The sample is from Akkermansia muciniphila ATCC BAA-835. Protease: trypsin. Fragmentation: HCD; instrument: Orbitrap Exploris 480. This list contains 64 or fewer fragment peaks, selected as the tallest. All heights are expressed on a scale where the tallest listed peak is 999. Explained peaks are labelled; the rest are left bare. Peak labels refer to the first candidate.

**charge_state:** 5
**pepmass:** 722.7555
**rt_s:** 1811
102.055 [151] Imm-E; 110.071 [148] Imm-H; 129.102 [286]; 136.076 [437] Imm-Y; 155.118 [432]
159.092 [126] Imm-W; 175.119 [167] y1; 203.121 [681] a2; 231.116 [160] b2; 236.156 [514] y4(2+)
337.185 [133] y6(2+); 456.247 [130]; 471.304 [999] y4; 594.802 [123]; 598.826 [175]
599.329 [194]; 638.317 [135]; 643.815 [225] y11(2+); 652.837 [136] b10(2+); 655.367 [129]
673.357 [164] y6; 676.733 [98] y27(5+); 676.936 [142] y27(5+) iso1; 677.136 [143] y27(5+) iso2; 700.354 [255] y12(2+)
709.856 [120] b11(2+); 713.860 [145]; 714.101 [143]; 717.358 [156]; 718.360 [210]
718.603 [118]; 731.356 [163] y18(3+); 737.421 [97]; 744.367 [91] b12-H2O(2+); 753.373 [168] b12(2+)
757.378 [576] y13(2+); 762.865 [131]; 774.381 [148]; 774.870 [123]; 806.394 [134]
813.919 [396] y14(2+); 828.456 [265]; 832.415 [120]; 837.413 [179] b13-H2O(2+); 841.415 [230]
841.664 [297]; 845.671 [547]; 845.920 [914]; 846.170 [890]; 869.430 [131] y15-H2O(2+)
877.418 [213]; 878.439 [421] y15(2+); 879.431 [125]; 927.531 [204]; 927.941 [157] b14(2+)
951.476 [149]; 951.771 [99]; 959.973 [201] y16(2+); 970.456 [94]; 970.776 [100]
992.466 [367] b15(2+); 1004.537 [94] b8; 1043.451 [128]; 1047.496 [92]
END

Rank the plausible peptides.
VMPYRPFIHYNSWYELNINRNNDSDPAKR, probability 0.99